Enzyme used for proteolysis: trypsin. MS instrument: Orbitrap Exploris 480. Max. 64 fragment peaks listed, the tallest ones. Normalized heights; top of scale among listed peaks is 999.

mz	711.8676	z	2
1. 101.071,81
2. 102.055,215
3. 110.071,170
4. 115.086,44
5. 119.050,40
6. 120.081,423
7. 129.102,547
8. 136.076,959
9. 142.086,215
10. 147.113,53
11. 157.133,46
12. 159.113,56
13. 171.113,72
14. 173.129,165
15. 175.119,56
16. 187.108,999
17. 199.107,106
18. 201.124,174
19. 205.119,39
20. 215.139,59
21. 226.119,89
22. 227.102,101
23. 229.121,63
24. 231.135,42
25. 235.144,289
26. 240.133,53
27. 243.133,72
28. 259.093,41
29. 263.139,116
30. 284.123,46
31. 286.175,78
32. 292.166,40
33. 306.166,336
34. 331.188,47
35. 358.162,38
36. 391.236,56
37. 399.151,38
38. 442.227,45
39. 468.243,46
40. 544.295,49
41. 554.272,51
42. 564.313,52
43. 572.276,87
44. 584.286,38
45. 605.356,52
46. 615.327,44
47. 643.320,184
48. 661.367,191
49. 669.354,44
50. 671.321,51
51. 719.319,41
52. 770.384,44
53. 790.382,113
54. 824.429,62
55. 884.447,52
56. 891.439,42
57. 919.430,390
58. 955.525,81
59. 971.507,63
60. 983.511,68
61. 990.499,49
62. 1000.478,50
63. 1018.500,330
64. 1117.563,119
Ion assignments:
  306.166 y2
  201.124 b2
  572.276 b5
  643.320 b6
  790.382 b7
  919.430 b8
  1018.500 b9
  1117.563 b10
  102.055 y1-18
  554.272 b5-18
  1000.478 b9-18
  173.129 a2
  615.327 a6
  891.439 a8
  990.499 a9
  110.071 imm H
  120.081 imm F
Proposed sequence: SLFSHAFEVVK(+58.01)T
Match probability: 75%